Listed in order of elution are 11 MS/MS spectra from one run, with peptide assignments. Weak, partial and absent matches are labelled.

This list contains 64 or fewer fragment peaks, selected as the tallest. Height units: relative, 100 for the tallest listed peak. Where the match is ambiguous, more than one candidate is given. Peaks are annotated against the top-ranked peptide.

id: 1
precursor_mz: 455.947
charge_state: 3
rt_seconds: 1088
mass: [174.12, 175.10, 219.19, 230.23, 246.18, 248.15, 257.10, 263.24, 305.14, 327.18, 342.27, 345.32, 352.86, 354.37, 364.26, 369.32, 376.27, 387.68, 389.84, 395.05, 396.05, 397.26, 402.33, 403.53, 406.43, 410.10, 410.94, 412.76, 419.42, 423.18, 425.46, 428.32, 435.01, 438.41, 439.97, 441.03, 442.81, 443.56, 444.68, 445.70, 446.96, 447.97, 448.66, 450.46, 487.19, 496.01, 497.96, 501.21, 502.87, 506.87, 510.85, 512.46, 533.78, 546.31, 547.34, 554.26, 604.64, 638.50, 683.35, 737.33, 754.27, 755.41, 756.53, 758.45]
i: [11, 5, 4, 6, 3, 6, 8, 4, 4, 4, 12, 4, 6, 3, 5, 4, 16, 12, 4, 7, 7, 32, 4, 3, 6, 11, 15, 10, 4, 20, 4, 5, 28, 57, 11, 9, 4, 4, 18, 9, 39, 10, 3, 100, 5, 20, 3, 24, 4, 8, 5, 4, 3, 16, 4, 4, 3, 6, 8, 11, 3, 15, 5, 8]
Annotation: no assignments
Peptide call: no confident match

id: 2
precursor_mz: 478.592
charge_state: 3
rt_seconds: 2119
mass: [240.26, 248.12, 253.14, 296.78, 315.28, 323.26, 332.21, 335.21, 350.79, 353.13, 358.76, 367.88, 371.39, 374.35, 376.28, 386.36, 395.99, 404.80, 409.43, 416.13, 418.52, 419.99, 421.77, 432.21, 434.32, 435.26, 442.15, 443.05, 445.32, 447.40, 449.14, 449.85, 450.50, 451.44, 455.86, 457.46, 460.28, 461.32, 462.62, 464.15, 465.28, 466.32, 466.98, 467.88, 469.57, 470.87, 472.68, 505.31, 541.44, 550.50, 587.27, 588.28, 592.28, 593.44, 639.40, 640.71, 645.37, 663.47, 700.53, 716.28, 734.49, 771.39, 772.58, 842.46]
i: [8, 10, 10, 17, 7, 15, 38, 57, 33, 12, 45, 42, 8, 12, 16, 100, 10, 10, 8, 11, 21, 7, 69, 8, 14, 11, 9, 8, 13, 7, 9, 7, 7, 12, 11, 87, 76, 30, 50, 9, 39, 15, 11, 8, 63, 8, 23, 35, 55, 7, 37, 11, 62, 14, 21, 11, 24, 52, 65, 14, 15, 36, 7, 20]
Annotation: 335.21: y2 | 505.31: y3 | 592.28: y4 | 296.78: y4++ | 663.47: y5 | 332.21: y5++ | 734.49: y6 | 367.88: y6++ | 587.27: b3 | 700.53: b4 | 771.39: b5 | 386.36: b5++ | 842.46: b6 | 421.77: b6++ | 465.28: b7++ | 550.50: b8++ | 472.68: precursor-H2O+++ | 588.28: b3 iso1 | 593.44: y4 iso1 | 772.58: b5 iso1
Peptide call: (+229.16)-VEEIAASK(+42.01)C(+57.02)R
Match probability: 99%

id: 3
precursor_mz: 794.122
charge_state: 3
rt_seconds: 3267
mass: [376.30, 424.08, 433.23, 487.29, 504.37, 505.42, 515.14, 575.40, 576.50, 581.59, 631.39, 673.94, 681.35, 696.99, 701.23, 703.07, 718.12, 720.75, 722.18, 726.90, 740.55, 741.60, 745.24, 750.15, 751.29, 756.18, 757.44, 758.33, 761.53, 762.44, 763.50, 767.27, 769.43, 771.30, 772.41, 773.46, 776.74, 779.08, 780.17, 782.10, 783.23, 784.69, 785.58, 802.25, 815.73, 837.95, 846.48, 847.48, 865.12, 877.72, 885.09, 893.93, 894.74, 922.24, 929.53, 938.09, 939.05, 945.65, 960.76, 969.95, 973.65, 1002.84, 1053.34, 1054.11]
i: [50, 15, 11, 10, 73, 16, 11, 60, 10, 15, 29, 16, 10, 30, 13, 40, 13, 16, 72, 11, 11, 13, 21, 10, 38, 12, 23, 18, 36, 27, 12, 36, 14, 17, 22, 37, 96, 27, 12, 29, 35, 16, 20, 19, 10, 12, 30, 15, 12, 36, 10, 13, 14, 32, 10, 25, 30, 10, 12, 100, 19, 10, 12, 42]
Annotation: no assignments
Peptide call: unassigned

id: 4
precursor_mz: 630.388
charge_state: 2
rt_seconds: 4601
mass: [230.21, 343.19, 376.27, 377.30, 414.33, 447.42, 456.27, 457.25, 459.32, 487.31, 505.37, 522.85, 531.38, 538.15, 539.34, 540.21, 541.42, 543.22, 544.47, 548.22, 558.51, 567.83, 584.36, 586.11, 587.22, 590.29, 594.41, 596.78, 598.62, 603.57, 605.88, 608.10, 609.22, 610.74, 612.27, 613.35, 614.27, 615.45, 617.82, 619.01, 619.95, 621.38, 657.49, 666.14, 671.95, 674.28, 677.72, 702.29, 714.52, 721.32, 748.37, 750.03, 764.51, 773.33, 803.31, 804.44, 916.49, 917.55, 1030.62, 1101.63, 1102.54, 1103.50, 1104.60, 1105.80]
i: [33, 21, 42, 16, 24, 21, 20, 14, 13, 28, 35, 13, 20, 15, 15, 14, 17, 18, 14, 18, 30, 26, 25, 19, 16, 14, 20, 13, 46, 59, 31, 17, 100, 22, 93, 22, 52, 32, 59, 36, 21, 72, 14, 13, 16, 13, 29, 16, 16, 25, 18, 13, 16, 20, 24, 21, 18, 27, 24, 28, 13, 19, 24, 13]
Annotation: no assignments
Peptide call: no reliable match

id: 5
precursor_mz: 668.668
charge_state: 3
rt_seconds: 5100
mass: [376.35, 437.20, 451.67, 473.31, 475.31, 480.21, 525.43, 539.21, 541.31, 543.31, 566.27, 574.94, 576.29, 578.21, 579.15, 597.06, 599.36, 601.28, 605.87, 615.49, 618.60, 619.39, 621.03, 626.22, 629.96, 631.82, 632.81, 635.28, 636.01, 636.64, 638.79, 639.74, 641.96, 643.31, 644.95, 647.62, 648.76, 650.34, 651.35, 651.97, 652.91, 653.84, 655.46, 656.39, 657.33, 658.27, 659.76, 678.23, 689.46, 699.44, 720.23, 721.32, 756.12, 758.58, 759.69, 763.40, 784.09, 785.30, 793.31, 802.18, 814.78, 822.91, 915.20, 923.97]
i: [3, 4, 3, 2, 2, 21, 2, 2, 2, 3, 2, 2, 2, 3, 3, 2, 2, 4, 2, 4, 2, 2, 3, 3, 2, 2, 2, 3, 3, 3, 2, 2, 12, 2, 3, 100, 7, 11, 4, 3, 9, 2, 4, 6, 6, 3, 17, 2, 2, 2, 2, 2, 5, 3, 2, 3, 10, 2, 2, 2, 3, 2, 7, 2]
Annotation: no assignments
Peptide call: no reliable match

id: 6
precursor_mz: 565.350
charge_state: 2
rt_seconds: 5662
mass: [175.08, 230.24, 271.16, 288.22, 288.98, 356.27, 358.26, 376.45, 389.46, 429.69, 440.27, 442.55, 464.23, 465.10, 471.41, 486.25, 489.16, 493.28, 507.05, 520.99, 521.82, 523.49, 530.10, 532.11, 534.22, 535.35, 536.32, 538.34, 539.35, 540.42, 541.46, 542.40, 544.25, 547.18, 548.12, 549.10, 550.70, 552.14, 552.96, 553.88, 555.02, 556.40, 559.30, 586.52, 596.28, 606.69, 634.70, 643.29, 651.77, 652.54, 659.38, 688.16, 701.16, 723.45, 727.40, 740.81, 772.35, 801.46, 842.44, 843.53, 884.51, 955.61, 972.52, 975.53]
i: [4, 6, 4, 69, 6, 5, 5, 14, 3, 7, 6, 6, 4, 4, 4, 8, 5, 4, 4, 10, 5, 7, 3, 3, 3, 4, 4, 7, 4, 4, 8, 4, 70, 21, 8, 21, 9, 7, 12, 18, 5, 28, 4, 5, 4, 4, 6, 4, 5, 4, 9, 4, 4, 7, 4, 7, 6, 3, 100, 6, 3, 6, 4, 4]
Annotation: 175.08: y1 | 288.22: y2 | 801.46: y6 | 541.46: b3 | 727.40: b4 | 842.44: b5 | 955.61: b6 | 271.16: y2-NH3 | 523.49: b3-H2O | 556.40: precursor-H2O++ | 542.40: b3 iso1 | 843.53: b5 iso1
Peptide call: (+229.16)-VLVWDLR
Match probability: 75%

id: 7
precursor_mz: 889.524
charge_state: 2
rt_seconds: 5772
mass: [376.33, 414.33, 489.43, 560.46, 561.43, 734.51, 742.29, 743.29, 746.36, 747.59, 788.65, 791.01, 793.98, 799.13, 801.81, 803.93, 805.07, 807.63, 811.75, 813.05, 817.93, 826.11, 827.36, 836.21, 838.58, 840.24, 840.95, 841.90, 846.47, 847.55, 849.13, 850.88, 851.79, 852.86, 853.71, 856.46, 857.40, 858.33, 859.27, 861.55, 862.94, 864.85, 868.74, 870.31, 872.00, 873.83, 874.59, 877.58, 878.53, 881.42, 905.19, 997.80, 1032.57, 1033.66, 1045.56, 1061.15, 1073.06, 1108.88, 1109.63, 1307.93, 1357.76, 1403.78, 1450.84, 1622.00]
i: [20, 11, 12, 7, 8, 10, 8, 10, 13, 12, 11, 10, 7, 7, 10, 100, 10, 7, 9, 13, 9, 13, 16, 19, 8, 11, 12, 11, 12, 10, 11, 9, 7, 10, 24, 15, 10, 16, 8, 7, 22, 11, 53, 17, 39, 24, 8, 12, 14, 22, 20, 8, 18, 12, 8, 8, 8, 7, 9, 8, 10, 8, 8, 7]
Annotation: 376.33: y1 | 489.43: y2 | 560.46: y3 | 746.36: y4 | 734.51: b4 | 1032.57: b7 | 1033.66: b7 iso1
Peptide call: (+229.16)-VNYQANIWALK(+229.16)
Match probability: 80%

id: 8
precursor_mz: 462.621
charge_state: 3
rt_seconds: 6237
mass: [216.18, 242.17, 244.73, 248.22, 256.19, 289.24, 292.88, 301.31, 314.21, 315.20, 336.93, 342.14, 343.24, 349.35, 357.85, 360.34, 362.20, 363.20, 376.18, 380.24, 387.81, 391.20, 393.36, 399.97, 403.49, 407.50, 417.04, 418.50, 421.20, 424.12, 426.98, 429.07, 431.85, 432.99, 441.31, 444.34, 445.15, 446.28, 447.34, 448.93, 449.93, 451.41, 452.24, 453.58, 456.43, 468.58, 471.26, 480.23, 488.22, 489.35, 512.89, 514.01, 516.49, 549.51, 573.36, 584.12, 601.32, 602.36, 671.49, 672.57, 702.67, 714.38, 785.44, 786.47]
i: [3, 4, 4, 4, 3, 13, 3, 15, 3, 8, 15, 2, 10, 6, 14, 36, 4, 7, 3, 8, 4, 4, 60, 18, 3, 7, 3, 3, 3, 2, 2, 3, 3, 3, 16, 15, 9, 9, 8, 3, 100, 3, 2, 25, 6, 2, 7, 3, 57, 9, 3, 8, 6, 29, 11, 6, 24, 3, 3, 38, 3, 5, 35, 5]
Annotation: 289.24: y2 | 360.34: y3 | 488.22: y4 | 601.32: y5 | 301.31: y5++ | 714.38: y6 | 357.85: y6++ | 573.36: b3 | 672.57: b4 | 336.93: b4++ | 785.44: b5 | 393.36: b5++ | 449.93: b6++ | 514.01: b7++ | 549.51: b8++ | 343.24: y3-NH3 | 446.28: a2 | 489.35: y4 iso1 | 602.36: y5 iso1 | 786.47: b5 iso1
Peptide call: (+229.16)-MLVVLLQANR
Match probability: 90%

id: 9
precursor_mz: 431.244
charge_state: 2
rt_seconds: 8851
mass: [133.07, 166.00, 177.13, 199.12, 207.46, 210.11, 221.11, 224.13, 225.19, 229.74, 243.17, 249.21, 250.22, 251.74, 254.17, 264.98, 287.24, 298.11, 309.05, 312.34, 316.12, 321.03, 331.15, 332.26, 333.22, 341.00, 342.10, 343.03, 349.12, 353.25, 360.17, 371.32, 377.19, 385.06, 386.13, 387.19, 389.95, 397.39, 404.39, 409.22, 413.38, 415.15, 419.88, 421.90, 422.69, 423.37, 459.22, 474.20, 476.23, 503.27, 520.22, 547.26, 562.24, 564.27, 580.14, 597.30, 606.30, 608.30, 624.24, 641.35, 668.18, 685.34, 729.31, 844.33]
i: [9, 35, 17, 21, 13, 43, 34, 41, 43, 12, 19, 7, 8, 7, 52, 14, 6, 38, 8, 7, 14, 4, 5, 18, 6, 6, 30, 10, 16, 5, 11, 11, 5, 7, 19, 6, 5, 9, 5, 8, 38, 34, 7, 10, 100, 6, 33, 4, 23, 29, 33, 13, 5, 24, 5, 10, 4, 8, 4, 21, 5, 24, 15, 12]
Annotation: no assignments
Peptide call: unknown

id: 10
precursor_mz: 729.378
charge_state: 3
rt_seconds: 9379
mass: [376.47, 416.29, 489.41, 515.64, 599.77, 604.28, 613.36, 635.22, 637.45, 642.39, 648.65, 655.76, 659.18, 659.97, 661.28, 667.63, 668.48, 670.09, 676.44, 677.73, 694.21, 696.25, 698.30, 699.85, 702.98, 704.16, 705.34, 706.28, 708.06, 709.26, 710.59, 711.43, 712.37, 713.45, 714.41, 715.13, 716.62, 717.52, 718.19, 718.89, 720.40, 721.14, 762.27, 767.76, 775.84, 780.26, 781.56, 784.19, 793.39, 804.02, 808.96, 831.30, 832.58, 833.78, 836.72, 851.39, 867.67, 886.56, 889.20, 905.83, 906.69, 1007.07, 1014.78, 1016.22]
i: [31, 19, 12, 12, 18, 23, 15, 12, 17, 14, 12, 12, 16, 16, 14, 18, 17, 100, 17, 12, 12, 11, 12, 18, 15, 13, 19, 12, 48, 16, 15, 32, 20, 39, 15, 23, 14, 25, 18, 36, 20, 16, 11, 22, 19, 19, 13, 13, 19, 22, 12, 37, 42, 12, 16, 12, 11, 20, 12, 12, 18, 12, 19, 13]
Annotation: no assignments
Peptide call: no confident match

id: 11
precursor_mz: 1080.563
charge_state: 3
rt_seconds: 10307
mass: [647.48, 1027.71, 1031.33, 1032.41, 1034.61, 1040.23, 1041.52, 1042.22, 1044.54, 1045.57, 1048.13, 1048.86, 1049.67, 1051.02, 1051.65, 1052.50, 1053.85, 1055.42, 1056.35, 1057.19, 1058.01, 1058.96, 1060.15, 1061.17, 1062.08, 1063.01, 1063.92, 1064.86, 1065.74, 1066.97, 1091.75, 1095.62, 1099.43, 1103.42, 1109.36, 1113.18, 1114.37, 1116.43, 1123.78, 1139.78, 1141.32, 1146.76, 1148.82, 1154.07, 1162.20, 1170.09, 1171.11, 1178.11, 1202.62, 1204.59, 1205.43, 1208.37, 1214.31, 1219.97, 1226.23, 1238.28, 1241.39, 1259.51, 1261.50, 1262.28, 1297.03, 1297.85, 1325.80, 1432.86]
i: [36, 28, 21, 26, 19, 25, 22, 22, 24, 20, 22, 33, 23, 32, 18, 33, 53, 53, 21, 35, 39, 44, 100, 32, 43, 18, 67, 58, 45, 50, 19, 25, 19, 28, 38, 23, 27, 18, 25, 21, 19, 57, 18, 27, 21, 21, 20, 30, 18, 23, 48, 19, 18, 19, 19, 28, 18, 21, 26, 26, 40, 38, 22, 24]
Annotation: no assignments
Peptide call: unidentified

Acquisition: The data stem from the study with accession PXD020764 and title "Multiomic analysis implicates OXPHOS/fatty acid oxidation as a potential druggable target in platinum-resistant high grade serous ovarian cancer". Derived from Homo sapiens. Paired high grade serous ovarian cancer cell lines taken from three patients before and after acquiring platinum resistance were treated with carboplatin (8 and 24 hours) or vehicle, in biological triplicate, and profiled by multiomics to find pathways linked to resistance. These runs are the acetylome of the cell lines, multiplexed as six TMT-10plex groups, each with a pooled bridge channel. Conditions of this sample: material: cells; health: high grade serous ovarian cancer; extract: acetyl-lysine peptide enrichment (acetylome); multiplexed conditions: cell line pairs (platinum-sensitive and resistant), carboplatin 8 h, 24 h or vehicle, plus bridge channel. Digestion of the proteins employed trypsin. Precursors were fragmented using CID; instrument: Orbitrap Fusion. Fragment m/z values are accurate only to about 0.5.